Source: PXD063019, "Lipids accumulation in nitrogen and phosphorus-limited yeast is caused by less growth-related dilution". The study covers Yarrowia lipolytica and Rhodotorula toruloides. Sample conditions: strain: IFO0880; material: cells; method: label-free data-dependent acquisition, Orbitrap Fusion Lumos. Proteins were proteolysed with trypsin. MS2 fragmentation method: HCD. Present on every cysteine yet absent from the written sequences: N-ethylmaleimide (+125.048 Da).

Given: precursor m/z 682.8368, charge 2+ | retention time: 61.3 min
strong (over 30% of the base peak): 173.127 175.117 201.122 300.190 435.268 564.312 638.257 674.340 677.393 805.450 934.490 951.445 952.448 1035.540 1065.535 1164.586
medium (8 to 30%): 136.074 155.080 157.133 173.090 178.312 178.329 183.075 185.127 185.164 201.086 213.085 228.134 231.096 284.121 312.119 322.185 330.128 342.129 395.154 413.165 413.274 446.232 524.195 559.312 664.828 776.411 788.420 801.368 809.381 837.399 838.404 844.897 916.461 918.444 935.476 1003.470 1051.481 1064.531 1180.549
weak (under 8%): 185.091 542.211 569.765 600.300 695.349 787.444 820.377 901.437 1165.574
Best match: EAETEQIELFR [secure]
Chemical formula: C59H93N15O22; Calculated monoisotopic mass: 1363.6620 Da; Mass error: -2.1 ppm; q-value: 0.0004
Fragment matches:
y1: 175.117
y2: 322.185
y3: 435.268
y4: 564.312
y5: 677.393
y6: 805.450
y7: 934.490
y8: 1035.540
y9: 1164.586
b2: 201.086
b3: 330.128
y6-H2O: 787.444
y6-NH3: 788.420
b2-H2O: 183.075
b3-H2O: 312.119
b4-H2O: 413.165
b5-H2O: 542.211
a2: 173.090
ET-H2O internal: 213.085
ET internal: 231.096